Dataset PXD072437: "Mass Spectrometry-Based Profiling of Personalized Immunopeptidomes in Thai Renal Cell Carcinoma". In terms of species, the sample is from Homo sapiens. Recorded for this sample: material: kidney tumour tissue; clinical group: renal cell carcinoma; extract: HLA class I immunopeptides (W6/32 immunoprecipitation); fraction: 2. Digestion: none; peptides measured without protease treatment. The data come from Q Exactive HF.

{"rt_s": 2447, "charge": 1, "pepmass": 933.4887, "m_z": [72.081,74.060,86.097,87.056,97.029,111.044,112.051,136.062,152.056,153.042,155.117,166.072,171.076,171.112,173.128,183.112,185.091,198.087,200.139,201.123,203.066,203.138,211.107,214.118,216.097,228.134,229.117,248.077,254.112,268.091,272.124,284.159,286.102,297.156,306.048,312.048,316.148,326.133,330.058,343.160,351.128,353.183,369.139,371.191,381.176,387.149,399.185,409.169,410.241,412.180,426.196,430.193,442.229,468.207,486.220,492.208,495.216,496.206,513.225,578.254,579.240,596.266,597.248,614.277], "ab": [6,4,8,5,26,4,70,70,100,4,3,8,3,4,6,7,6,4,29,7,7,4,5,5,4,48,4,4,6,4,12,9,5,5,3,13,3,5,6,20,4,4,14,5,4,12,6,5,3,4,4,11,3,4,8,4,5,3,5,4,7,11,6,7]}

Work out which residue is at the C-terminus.
L/I, leucine or isoleucine.

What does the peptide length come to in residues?
Length: 9 residues.

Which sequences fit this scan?
NLDSTTVAI
Posterior probability: 98%

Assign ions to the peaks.
b2 228.134
a2 200.139
b3 343.160
b4 430.193
imm(L/I) 86.097
b6-H2O 614.277
imm(V) 72.081
b5-H2O 513.225
a1 87.056
y2 203.138
b4-H2O 412.180
imm(T) 74.060
int. LDS 316.148